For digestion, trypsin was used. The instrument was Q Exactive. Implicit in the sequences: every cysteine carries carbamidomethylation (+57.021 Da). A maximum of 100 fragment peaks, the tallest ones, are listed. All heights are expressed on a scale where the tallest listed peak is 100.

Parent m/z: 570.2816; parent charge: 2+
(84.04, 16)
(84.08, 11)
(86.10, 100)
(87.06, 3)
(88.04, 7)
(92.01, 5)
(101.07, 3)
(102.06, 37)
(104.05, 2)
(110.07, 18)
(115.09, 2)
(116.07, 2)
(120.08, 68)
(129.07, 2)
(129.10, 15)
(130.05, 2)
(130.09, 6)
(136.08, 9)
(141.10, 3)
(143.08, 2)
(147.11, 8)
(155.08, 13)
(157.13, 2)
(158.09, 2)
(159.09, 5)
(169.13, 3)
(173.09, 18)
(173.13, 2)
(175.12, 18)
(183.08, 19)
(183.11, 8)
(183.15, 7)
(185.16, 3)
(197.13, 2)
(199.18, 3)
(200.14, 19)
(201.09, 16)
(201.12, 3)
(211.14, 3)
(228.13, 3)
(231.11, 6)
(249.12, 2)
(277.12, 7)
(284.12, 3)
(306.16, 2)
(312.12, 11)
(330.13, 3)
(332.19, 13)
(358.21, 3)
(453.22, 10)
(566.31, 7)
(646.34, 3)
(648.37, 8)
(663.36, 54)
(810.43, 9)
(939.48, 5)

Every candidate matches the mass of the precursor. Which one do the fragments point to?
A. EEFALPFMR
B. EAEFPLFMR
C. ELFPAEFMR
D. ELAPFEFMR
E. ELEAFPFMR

(B)
Tally of matched b and y ions: 5 for A, 10 for B, 3 for C, 3 for D and 3 for E.

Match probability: 99%
Peak annotations:
mz,ion
86.10,L/I immonium
120.08,F immonium
663.36,y5
102.06,a1
183.08,b2-H2O
175.12,y1
173.09,a2
84.04,E-H2O immonium
201.09,b2
332.19,y5^2+
312.12,b3-H2O
453.22,y3
810.43,y6
183.15,int PL-CO
277.12,int EF
566.31,y4
939.48,y7
211.14,int PL
330.13,b3
646.34,y5-NH3
358.21,int FPL
249.12,int EF-CO
104.05,M immonium
306.16,y2
158.09,y1-NH3